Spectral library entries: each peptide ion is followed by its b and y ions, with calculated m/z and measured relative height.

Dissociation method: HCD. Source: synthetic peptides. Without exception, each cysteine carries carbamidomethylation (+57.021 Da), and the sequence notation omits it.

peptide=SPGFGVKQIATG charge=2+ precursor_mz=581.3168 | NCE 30
picco 985.547 int. 60 "b_10+"
picco 977.541 int. 28 "y_10+"
picco 914.509 int. 61 "b_9+"
picco 801.425 int. 38 "b_8+"
picco 773.452 int. 33 "y_8+"
picco 673.367 int. 19 "b_7+"
picco 617.362 int. 21 "y_6+"
picco 545.272 int. 40 "b_6+"
picco 543.801 int. 24 "b_11++"
picco 537.801 int. 43 "y_11++"
picco 401.216 int. 18 "b_8++"
picco 389.182 int. 29 "b_4+"
picco 248.124 int. 16 "y_3+"
picco 242.114 int. 45 "b_3+"
picco 185.092 int. 52 "b_2+"
picco 177.087 int. 100 "y_2+"

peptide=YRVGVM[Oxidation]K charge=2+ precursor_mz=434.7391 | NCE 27
picco 722.365 int. 67 "b_6+"
picco 575.330 int. 100 "b_5+"
picco 549.307 int. 13 "y_5+"
picco 476.262 int. 9 "b_4+"
picco 450.238 int. 8 "y_4+"
picco 419.240 int. 6 "b_3+"
picco 361.686 int. 14 "b_6++"
picco 320.172 int. 12 "b_2+"
picco 294.148 int. 26 "y_2+"
picco 147.113 int. 51 "y_1+"

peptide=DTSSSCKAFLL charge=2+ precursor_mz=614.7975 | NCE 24
picco 1097.493 int. 28 "b_10+"
picco 1012.513 int. 24 "y_9+"
picco 984.409 int. 100 "b_9+"
picco 925.481 int. 17 "y_8+"
picco 837.341 int. 26 "b_8+"
picco 766.304 int. 4 "b_7+"
picco 751.417 int. 13 "y_6+"
picco 638.209 int. 3 "b_6+"
picco 591.386 int. 6 "y_5+"
picco 557.284 int. 1 "y_10++"
picco 549.250 int. 41 "b_10++"
picco 506.760 int. 13 "y_9++"
picco 492.708 int. 34 "b_9++"
picco 478.178 int. 2 "b_5+"
picco 419.728 int. 2 "y_7++"
picco 419.174 int. 12 "b_8++"
picco 392.254 int. 6 "y_3+"
picco 391.146 int. 4 "b_4+"
picco 304.114 int. 3 "b_3+"
picco 245.186 int. 84 "y_2+"
picco 217.082 int. 35 "b_2+"
picco 132.102 int. 47 "y_1+"

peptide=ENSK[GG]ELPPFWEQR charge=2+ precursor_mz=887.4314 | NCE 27
picco 1201.600 int. 11 "y_9+"
picco 1156.563 int. 1 "b_9+"
picco 1072.557 int. 14 "y_8+"
picco 959.473 int. 100 "y_7+"
picco 912.442 int. 1 "b_7+"
picco 862.421 int. 10 "y_6+"
picco 815.389 int. 14 "b_6+"
picco 765.889 int. 3 "y_11++"
picco 765.368 int. 1 "y_5+"
picco 722.373 int. 2 "y_10++"
picco 702.305 int. 4 "b_5+"
picco 618.299 int. 5 "y_4+"
picco 573.263 int. 2 "b_4+"
picco 480.240 int. 1 "y_7++"
picco 432.220 int. 3 "y_3+"
picco 303.178 int. 4 "y_2+"
picco 175.119 int. 2 "y_1+"

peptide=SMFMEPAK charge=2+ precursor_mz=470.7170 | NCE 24
picco 853.395 int. 2 "y_7+"
picco 722.354 int. 100 "y_6+"
picco 575.286 int. 22 "y_5+"
picco 444.245 int. 7 "y_4+"
picco 427.201 int. 2 "y_7++"
picco 366.148 int. 5 "b_3+"
picco 361.681 int. 8 "y_6++"
picco 315.203 int. 20 "y_3+"
picco 219.080 int. 20 "b_2+"
picco 147.113 int. 4 "y_1+"

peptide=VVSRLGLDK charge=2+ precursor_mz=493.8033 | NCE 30
picco 887.531 int. 31 "y_8+"
picco 840.494 int. 76 "b_8+"
picco 788.462 int. 100 "y_7+"
picco 725.467 int. 29 "b_7+"
picco 701.430 int. 4 "y_6+"
picco 612.383 int. 9 "b_6+"
picco 555.361 int. 4 "b_5+"
picco 545.329 int. 5 "y_5+"
picco 444.269 int. 41 "y_8++"
picco 442.277 int. 8 "b_4+"
picco 432.245 int. 6 "y_4+"
picco 420.751 int. 2 "b_8++"
picco 394.735 int. 9 "y_7++"
picco 375.224 int. 3 "y_3+"
picco 262.140 int. 32 "y_2+"
picco 199.144 int. 29 "b_2+"
picco 147.113 int. 68 "y_1+"

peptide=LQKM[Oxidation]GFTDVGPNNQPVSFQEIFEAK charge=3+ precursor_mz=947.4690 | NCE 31
picco 1536.769 int. 6 "y_13+"
picco 1422.726 int. 6 "y_12+"
picco 1304.630 int. 4 "b_12+"
picco 1294.668 int. 100 "y_11+"
picco 1197.615 int. 12 "y_10+"
picco 1098.547 int. 55 "y_9+"
picco 1093.535 int. 10 "b_10+"
picco 1036.513 int. 20 "b_9+"
picco 1011.515 int. 16 "y_8+"
picco 937.445 int. 12 "b_8+"
picco 874.436 int. 10 "y_15++"
picco 864.446 int. 16 "y_7+"
picco 822.418 int. 6 "b_7+"
picco 773.870 int. 6 "b_14++"
picco 736.388 int. 14 "y_6+"
picco 721.370 int. 8 "b_6+"
picco 709.840 int. 4 "b_13++"
picco 652.819 int. 4 "b_12++"
picco 647.838 int. 12 "y_11++"
picco 607.345 int. 14 "y_5+"
picco 517.280 int. 6 "b_4+"
picco 494.261 int. 29 "y_4+"
picco 370.245 int. 4 "b_3+"
picco 347.193 int. 8 "y_3+"
picco 242.150 int. 27 "b_2+"
picco 218.150 int. 20 "y_2+"
picco 147.113 int. 16 "y_1+"

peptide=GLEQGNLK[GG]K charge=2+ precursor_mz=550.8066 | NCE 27
picco 930.500 int. 49 "y_7+"
picco 801.458 int. 59 "y_6+"
picco 712.362 int. 11 "b_7+"
picco 673.399 int. 100 "y_5+"
picco 616.378 int. 16 "y_4+"
picco 522.296 int. 26 "y_8++"
picco 502.335 int. 16 "y_3+"
picco 465.754 int. 33 "y_7++"
picco 401.233 int. 10 "y_6++"
picco 389.251 int. 25 "y_2+"
picco 300.155 int. 18 "b_3+"
picco 171.113 int. 66 "b_2+"
picco 147.113 int. 23 "y_1+"

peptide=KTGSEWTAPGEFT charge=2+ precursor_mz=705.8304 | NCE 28
picco 1291.595 int. 3 "b_12+"
picco 1144.527 int. 59 "b_11+"
picco 1015.484 int. 8 "b_10+"
picco 958.463 int. 3 "b_9+"
picco 861.410 int. 100 "b_8+"
picco 790.373 int. 16 "b_7+"
picco 689.325 int. 13 "b_6+"
picco 646.301 int. 6 "b_12++"
picco 621.288 int. 13 "y_6+"
picco 572.767 int. 10 "b_11++"
picco 550.251 int. 96 "y_5+"
picco 508.246 int. 1 "b_10++"
picco 503.246 int. 8 "b_5+"
picco 453.198 int. 2 "y_4+"
picco 396.177 int. 2 "y_3+"
picco 374.203 int. 1 "b_4+"
picco 267.134 int. 57 "y_2+"
picco 230.150 int. 2 "b_2+"
picco 120.066 int. 11 "y_1+"

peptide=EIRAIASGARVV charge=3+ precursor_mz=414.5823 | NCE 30
picco 741.425 int. 1 "b_7+"
picco 659.383 int. 32 "y_7+"
picco 654.393 int. 22 "b_6+"
picco 588.346 int. 100 "y_6+"
picco 583.356 int. 33 "b_5+"
picco 556.849 int. 3 "y_11++"
picco 513.296 int. 4 "b_10++"
picco 501.314 int. 88 "y_5+"
picco 500.307 int. 10 "y_10++"
picco 470.272 int. 28 "b_4+"
picco 444.293 int. 29 "y_4+"
picco 399.235 int. 7 "b_3+"
picco 373.256 int. 9 "y_3+"
picco 294.677 int. 10 "y_6++"
picco 251.161 int. 1 "y_5++"
picco 217.155 int. 1 "y_2+"
picco 118.086 int. 6 "y_1+"

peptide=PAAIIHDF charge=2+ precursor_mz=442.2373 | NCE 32
picco 786.414 int. 30 "y_7+"
picco 715.377 int. 26 "y_6+"
picco 644.340 int. 7 "y_5+"
picco 531.256 int. 24 "y_4+"
picco 466.302 int. 16 "b_5+"
picco 418.172 int. 100 "y_3+"
picco 359.698 int. 20 "b_7++"
picco 353.218 int. 40 "b_4+"
picco 302.184 int. 16 "b_6++"
picco 281.113 int. 8 "y_2+"
picco 240.134 int. 38 "b_3+"
picco 169.097 int. 45 "b_2+"
picco 166.086 int. 19 "y_1+"

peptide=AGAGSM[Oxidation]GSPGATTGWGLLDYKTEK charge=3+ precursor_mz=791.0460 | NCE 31
picco 1736.885 int. 4 "y_16+"
picco 1511.774 int. 10 "y_13+"
picco 1410.726 int. 17 "y_12+"
picco 1309.679 int. 32 "y_11+"
picco 1252.657 int. 21 "y_10+"
picco 1119.474 int. 16 "b_14+"
picco 1086.518 int. 7 "y_21++"
picco 1066.578 int. 100 "y_9+"
picco 1058.007 int. 4 "y_20++"
picco 1014.491 int. 9 "y_19++"
picco 1009.556 int. 23 "y_8+"
picco 940.973 int. 14 "y_18++"
picco 912.462 int. 12 "y_17++"
picco 896.472 int. 62 "y_7+"
picco 868.946 int. 93 "y_16++"
picco 820.420 int. 8 "y_15++"
picco 791.909 int. 45 "y_14++"
picco 789.320 int. 12 "b_10+"
picco 783.388 int. 67 "y_6+"
picco 756.391 int. 12 "y_13++"
picco 705.867 int. 10 "y_12++"
picco 668.361 int. 65 "y_5+"
picco 655.343 int. 11 "y_11++"
picco 635.245 int. 20 "b_8+"
picco 626.832 int. 5 "y_10++"
picco 548.213 int. 3 "b_7+"
picco 533.793 int. 10 "y_9++"
picco 505.298 int. 28 "y_4+"
picco 491.192 int. 3 "b_6+"
picco 448.740 int. 9 "y_7++"
picco 392.198 int. 8 "y_6++"
picco 377.203 int. 47 "y_3+"
picco 344.156 int. 6 "b_5+"
picco 276.155 int. 7 "y_2+"
picco 257.124 int. 10 "b_4+"
picco 200.103 int. 15 "b_3+"
picco 147.113 int. 24 "y_1+"
picco 129.066 int. 20 "b_2+"

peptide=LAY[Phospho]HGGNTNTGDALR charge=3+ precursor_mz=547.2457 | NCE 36
picco 1008.393 int. 5 "b_9+"
picco 847.427 int. 4 "y_8+"
picco 793.303 int. 29 "b_7+"
picco 763.823 int. 3 "y_14++"
picco 746.379 int. 23 "y_7+"
picco 679.260 int. 8 "b_6+"
picco 632.336 int. 64 "y_6+"
picco 622.238 int. 3 "b_5+"
picco 606.789 int. 4 "y_12++"
picco 565.217 int. 12 "b_4+"
picco 531.289 int. 100 "y_5+"
picco 474.267 int. 37 "y_4+"
picco 447.679 int. 8 "b_8++"
picco 428.158 int. 12 "b_3+"
picco 397.155 int. 9 "b_7++"
picco 359.240 int. 83 "y_3+"
picco 288.203 int. 12 "y_2+"
picco 185.128 int. 15 "b_2+"
picco 175.119 int. 41 "y_1+"

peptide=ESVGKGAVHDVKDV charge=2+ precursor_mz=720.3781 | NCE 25
picco 1124.606 int. 11 "y_11+"
picco 1079.548 int. 35 "b_11+"
picco 980.480 int. 32 "b_10+"
picco 939.489 int. 27 "y_9+"
picco 865.453 int. 14 "b_9+"
picco 728.394 int. 14 "b_8+"
picco 712.362 int. 20 "y_6+"
picco 661.839 int. 100 "b_13++"
picco 655.857 int. 13 "y_13++"
picco 612.341 int. 19 "y_12++"
picco 604.325 int. 78 "b_12++"
picco 575.304 int. 16 "y_5+"
picco 562.807 int. 14 "y_11++"
picco 540.278 int. 25 "b_11++"
picco 534.296 int. 6 "y_10++"
picco 490.743 int. 18 "b_10++"
picco 460.277 int. 25 "y_4+"
picco 361.208 int. 32 "y_3+"